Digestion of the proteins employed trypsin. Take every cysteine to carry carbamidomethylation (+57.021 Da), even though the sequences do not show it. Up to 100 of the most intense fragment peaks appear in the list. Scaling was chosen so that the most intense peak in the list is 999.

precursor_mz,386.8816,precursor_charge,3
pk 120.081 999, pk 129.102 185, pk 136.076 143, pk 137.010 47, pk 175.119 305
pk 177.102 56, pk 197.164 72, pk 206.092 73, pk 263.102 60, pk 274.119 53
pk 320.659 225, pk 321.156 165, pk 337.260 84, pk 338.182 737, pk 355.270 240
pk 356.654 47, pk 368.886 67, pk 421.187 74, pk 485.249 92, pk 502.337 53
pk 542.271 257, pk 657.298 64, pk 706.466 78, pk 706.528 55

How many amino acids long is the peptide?
Its length is 9 residues.

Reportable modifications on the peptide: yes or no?
Modifications to report: none.

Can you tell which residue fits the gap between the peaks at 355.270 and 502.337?
The observed gap, 147.067, agrees with the residue mass of phenylalanine (F), 147.068.

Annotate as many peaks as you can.
y(1) = 175.119 | y(2) = 338.182 | y(3) = 485.249 | y(4) = 542.271 | y(5) = 657.298 | b(3) = 355.270 | b(4) = 502.337 | y(2)-NH3 = 321.156 | b(3)-H2O = 337.260 | internal FD = 263.102 | imm F = 120.081 | imm Y = 136.076

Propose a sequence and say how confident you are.
KLLFDGFYR
Est. probability: 99%
Other candidates: -

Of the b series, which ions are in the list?
b3 and b4.